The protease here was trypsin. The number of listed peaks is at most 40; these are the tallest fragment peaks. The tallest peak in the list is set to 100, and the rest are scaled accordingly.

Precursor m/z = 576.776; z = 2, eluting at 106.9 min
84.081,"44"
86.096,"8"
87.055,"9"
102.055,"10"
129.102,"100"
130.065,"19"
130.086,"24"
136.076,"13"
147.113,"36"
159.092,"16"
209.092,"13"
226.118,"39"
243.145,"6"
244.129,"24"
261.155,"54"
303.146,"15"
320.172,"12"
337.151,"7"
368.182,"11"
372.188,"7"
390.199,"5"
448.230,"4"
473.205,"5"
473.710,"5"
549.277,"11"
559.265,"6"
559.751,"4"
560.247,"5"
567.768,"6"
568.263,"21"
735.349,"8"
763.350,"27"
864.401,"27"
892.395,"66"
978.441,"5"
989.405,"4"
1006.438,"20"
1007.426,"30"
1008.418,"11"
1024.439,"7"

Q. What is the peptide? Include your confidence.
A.
1. YRQEWENK: very strong, 99%

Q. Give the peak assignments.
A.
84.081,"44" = imm K-NH3
86.096,"8" = unassigned
87.055,"9" = imm N
102.055,"10" = imm E
129.102,"100" = y1-H2O
130.065,"19" = unassigned
130.086,"24" = y1-NH3
136.076,"13" = imm Y
147.113,"36" = y1
159.092,"16" = imm W
209.092,"13" = unassigned
226.118,"39" = unassigned
243.145,"6" = y2-H2O
244.129,"24" = y2-NH3
261.155,"54" = y2
303.146,"15" = b2-NH3
320.172,"12" = b2
337.151,"7" = unassigned
368.182,"11" = unassigned
372.188,"7" = y3-H2O
390.199,"5" = y3
448.230,"4" = b3
473.205,"5" = unassigned
473.710,"5" = unassigned
549.277,"11" = unassigned
559.265,"6" = b4-H2O
559.751,"4" = unassigned
560.247,"5" = b4-NH3
567.768,"6" = prec-H2O++
568.263,"21" = prec-NH3++
735.349,"8" = unassigned
763.350,"27" = b5
864.401,"27" = a6
892.395,"66" = b6
978.441,"5" = a7
989.405,"4" = b7-NH3
1006.438,"20" = b7
1007.426,"30" = unassigned
1008.418,"11" = unassigned
1024.439,"7" = unassigned